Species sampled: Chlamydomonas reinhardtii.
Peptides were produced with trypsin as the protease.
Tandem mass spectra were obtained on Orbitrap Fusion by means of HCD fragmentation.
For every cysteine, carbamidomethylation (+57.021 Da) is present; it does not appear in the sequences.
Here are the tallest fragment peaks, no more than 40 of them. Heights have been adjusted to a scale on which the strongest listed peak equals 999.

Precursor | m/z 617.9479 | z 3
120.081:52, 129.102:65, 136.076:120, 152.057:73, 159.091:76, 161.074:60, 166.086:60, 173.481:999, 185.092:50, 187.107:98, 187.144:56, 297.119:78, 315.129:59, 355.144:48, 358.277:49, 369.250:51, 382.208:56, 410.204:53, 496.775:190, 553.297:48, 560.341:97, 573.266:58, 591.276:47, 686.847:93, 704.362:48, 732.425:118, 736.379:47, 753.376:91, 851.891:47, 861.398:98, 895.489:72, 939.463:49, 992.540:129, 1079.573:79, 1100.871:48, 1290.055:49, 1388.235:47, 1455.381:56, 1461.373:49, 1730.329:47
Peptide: MGMTTIYDWAEDKYK
Certainty: 0.60
Not ruled out: another sequence or form 0.40
Measured neutral mass: 1850.822 Da
Identified fragments: y4 (553.297), y6 (753.376), y7 (939.463), y1-H2O (129.102), y14-H2O^2 (851.891), a2 (161.074), imm(Y) (136.076), imm(W) (159.091)
Further peaks fit a co-eluting peptide: EGQIYLASPYTAAASALK, 3+, precursor 618.66. Ions: b3 (315.129), y6 (560.341), b5 (591.276), b6 (704.362), y8 (732.425), y9 (895.489), y10 (992.540), y11 (1079.573)